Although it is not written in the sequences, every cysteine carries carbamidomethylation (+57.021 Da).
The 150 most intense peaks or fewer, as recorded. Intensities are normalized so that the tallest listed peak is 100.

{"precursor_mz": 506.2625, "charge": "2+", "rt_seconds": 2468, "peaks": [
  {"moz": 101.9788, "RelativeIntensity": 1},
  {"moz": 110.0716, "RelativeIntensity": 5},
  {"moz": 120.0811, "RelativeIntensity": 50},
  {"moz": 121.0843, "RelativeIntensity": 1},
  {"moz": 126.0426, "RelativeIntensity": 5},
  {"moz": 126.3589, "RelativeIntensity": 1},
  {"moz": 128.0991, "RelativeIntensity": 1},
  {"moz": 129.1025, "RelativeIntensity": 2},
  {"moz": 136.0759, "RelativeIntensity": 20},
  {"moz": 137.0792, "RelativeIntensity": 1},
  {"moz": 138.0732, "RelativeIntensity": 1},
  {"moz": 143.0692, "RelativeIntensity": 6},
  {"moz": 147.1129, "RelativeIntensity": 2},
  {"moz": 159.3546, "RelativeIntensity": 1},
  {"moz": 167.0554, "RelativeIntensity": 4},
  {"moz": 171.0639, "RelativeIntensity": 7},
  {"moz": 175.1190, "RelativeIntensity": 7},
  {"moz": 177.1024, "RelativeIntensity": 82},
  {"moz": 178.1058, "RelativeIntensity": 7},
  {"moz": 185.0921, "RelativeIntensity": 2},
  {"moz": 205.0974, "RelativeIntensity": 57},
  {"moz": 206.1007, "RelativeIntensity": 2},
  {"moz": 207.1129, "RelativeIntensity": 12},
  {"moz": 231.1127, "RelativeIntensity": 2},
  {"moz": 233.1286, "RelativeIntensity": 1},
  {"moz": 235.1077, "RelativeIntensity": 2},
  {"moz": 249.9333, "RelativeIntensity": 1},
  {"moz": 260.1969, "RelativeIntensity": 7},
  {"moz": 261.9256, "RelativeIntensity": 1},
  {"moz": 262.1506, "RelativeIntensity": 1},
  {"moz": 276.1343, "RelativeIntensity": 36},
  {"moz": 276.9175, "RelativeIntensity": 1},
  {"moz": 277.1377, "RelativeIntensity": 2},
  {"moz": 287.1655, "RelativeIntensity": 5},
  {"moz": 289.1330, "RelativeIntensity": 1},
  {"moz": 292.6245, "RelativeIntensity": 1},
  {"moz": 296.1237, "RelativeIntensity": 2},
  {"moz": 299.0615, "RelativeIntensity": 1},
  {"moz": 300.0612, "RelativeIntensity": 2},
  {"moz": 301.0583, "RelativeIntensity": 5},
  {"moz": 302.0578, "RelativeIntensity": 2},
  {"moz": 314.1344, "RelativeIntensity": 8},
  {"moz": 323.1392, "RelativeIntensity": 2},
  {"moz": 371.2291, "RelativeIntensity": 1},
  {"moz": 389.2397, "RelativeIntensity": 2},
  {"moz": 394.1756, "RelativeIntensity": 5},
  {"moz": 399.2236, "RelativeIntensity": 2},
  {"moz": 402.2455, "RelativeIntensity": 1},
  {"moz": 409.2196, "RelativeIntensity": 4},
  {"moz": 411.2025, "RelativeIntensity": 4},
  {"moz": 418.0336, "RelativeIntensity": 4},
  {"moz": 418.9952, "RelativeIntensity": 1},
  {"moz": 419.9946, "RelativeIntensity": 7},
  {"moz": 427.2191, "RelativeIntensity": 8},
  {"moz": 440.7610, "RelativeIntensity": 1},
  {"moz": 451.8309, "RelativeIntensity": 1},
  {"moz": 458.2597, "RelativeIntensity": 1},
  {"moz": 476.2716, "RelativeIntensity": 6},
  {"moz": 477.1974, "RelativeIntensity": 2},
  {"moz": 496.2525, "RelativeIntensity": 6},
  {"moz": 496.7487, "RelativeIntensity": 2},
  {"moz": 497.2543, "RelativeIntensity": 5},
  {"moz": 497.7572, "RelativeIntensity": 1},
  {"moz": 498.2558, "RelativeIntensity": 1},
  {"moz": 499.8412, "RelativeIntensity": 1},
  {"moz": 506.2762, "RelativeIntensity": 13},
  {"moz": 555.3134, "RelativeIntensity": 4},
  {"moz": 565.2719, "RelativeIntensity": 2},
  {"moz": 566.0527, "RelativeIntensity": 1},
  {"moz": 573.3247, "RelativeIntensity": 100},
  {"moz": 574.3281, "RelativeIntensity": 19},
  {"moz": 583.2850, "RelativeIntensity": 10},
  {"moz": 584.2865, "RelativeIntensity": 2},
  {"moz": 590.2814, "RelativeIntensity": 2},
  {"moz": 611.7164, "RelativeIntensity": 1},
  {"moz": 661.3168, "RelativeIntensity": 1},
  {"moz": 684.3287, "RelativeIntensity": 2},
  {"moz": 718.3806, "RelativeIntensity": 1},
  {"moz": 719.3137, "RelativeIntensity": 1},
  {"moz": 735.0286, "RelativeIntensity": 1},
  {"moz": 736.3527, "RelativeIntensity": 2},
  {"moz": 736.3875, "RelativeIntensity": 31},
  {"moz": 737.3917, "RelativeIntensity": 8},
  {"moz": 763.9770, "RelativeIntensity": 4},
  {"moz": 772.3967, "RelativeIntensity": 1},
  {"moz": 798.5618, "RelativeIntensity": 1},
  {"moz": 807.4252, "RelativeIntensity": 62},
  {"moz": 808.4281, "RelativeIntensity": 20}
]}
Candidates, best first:
* GFAYPSELK, 99%
Monoisotopic mass: 1010.5073 Da; Error: +3.1 ppm; Matched intensity: 79%; Bond coverage: 7 of 8; Stretches of unproven order: G1-F2
Peaks accounted for:
* 147.1129 = y1
* 260.1969 = y2
* 389.2397 = y3
* 476.2716 = y4
* 573.3247 = y5
* 287.1655 = y5++
* 736.3875 = y6
* 807.4252 = y7
* 205.0974 = b2
* 276.1343 = b3
* 129.1025 = y1-H2O
* 371.2291 = y3-H2O
* 458.2597 = y4-H2O
* 555.3134 = y5-H2O
* 718.3806 = y6-H2O
* 177.1024 = a2
* 185.0921 = internal PS
* 207.1129 = internal AY-CO
* 235.1077 = internal AY
* 296.1237 = internal PSE-H2O
* 314.1344 = internal PSE
* 427.2191 = internal PSEL
* 477.1974 = internal YPSE
* 120.0811 = imm. F
* 136.0759 = imm. Y
* 121.0843 = imm. F iso1
* 137.0792 = imm. Y iso1
* 178.1058 = a2 iso1
* 206.1007 = b2 iso1
* 277.1377 = b3 iso1
* 574.3281 = y5 iso1
* 737.3917 = y6 iso1
* 808.4281 = y7 iso1

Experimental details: The sample was sourced from Homo sapiens. Sample details: strain: U2OS; material: cells; extract: SUMO-modified peptides enriched; method: Q Exactive HF, fractionated; fraction: fraction 2. Protease for the digest: trypsin. Fragmentation technique: HCD.